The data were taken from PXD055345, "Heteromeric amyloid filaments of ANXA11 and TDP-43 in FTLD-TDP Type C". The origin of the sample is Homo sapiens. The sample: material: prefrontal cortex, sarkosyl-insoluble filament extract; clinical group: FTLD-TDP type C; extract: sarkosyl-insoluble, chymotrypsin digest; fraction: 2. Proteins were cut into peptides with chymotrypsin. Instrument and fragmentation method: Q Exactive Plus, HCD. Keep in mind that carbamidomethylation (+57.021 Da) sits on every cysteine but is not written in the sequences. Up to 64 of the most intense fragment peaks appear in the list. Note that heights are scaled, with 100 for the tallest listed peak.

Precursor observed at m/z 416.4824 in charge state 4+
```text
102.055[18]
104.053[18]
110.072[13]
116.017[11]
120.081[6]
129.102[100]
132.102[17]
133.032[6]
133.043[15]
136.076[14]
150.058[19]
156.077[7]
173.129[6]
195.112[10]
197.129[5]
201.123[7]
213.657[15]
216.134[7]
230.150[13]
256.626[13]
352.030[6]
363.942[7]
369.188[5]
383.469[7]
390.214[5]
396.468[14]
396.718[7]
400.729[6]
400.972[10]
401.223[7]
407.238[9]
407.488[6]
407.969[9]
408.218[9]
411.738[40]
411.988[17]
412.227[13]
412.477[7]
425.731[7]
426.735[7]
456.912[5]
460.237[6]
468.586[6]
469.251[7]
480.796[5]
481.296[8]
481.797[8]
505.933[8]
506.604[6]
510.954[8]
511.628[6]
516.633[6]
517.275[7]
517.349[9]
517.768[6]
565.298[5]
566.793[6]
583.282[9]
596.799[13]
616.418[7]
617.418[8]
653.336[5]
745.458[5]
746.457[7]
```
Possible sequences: {"KTKISAMKEEKEQL": "firm, 99%"}
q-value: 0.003
Source protein: Structural maintenance of chromosomes protein 3 (SMC3, Q9UQE7)
Location: 278-291
Taxon: Homo sapiens
Measured neutral mass: 1661.900 Da
Order not fixed by the main ion series: K1-T2, M7-E12
Peak annotations:
```text
102.055[18] Imm-E
104.053[18] Imm-M
110.072[13] n/a
116.017[11] n/a
120.081[6] n/a
129.102[100] n/a
132.102[17] y1
133.032[6] n/a
133.043[15] n/a
136.076[14] n/a
150.058[19] n/a
156.077[7] n/a
173.129[6] n/a
195.112[10] n/a
197.129[5] n/a
201.123[7] n/a
213.657[15] n/a
216.134[7] n/a
230.150[13] b2
256.626[13] n/a
352.030[6] n/a
363.942[7] n/a
369.188[5] y9^3
383.469[7] n/a
390.214[5] n/a
396.468[14] n/a
396.718[7] n/a
400.729[6] n/a
400.972[10] n/a
401.223[7] n/a
407.238[9] n/a
407.488[6] n/a
407.969[9] n/a
408.218[9] n/a
411.738[40] n/a
411.988[17] prec-18^4
412.227[13] prec-17^4
412.477[7] prec-17^4 iso1
425.731[7] n/a
426.735[7] n/a
456.912[5] n/a
460.237[6] n/a
468.586[6] b12^3
469.251[7] n/a
480.796[5] n/a
481.296[8] n/a
481.797[8] n/a
505.933[8] n/a
506.604[6] n/a
510.954[8] n/a
511.628[6] n/a
516.633[6] n/a
517.275[7] n/a
517.349[9] n/a
517.768[6] y8^2
565.298[5] b10-17^2
566.793[6] n/a
583.282[9] n/a
596.799[13] y10^2
616.418[7] n/a
617.418[8] n/a
653.336[5] y11^2
745.458[5] n/a
746.457[7] n/a
```